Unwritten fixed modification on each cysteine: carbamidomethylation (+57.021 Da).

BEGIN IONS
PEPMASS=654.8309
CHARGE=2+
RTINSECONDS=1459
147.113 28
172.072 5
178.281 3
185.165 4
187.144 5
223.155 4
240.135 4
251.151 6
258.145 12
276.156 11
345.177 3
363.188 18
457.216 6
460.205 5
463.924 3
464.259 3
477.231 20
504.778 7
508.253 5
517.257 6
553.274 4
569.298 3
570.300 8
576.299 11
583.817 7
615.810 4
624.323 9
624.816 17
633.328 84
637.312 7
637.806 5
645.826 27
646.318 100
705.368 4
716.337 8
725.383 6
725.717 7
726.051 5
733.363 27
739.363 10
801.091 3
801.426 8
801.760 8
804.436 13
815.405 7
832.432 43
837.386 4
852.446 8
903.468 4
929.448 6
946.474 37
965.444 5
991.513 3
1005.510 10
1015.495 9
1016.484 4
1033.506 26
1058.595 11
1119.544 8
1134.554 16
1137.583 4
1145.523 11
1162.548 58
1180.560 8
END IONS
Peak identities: 147.113 y1 +K, 276.156 y2 +E, 363.188 y3 +S, 477.231 y4 +N, 576.299 y5 +V, 739.363 y6 +Y, 852.446 y7 +L, 504.778 y8++ +R, 1137.583 y9 +E, 569.298 y9++, 172.072 b1 +[Carbamyl]-Q, 457.216 b3 +ER, 570.300 b4 +L, 733.363 b5 +Y, 832.432 b6 +V, 946.474 b7 +N, 1033.506 b8 +S, 517.257 b8++, 1162.548 b9 +E, 258.145 y2-H2O, 345.177 y3-H2O, 460.205 y4-NH3, 991.513 y8-NH3, 553.274 b4-NH3, 716.337 b5-NH3, 815.405 b6-NH3, 929.448 b7-NH3, 1015.495 b8-H2O, 1016.484 b8-NH3, 508.253 b8-H2O++, 1145.523 b9-NH3, 705.368 a5, 804.436 a6, 1005.510 a8, 1134.554 a9, 645.826 precursor-H2O++, 646.318 precursor-NH3++
Proposed peptides:
1) [Carbamyl]-QERLYVNSEK (prob. 0.80)

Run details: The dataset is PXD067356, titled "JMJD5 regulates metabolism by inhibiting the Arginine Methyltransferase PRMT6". Species listed for the study: Homo sapiens and Mus musculus. The study asks how the dioxygenase JMJD5 acts on its targets and identifies arginine hydroxylation of ISY1, which then inhibits PRMT6. These runs analyse ISY1 in the presence of wild-type or catalytically dead JMJD5, in triplicate, presumably to detect the JMJD5-dependent hydroxylation. Sample conditions: genotype: JMJD5 wild type. Digested with trypsin. MS/MS on Orbitrap Fusion Lumos, fragmentation by HCD.